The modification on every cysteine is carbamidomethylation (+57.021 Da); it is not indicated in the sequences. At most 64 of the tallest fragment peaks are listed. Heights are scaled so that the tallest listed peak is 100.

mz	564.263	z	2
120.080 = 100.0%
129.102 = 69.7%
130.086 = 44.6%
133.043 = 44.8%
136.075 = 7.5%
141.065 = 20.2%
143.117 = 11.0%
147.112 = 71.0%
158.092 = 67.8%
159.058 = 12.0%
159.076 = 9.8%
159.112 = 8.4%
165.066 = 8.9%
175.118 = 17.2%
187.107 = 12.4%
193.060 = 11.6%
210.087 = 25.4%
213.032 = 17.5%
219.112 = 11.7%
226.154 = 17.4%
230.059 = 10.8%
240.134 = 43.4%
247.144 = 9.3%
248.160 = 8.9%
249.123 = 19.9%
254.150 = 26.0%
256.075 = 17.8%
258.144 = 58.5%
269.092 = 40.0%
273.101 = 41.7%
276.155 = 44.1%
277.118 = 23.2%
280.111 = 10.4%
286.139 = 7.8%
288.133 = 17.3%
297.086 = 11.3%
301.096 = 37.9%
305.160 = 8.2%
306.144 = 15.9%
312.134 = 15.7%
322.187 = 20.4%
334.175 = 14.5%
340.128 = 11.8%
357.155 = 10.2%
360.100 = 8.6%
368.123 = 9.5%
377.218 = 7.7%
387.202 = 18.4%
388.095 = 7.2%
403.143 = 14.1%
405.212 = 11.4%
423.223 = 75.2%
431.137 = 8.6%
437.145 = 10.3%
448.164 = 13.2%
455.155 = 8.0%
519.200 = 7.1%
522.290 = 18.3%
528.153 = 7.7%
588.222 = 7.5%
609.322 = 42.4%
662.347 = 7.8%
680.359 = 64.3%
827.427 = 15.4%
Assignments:
147.112: y1
276.155: y2
423.223: y3
522.290: y4
609.322: y5
680.359: y6
827.427: y7
141.065: b1
301.096: b2
448.164: b3
519.200: b4
129.102: y1-18
130.086: y1-17
258.144: y2-18
405.212: y3-18
662.347: y6-18
431.137: b3-17
588.222: b5-18
273.101: a2
159.076: internal AS
159.112: internal SV-28
187.107: internal SV
219.112: internal FA
247.144: internal VF
249.123: internal FE-28
277.118: internal FE
288.133: internal FAS-18
306.144: internal FAS
334.175: internal SVF
120.080: Imm-F
133.043: Imm-C(cam)
Proposed sequence: (+26)-NCFASVFEK
Certainty: 90%
Monoisotopic mass: 1126.5117 Da
Bond coverage: 8 of 8
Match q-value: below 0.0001
Taxon: Homo sapiens
Order taken from the database: none

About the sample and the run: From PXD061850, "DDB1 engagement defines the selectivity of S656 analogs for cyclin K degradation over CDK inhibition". Material from Homo sapiens was analysed. Experimental condition: strain: OCI-AML5; material: cells. The digest was prepared with trypsin. Fragment spectra were generated by HCD and measured on Q Exactive HF.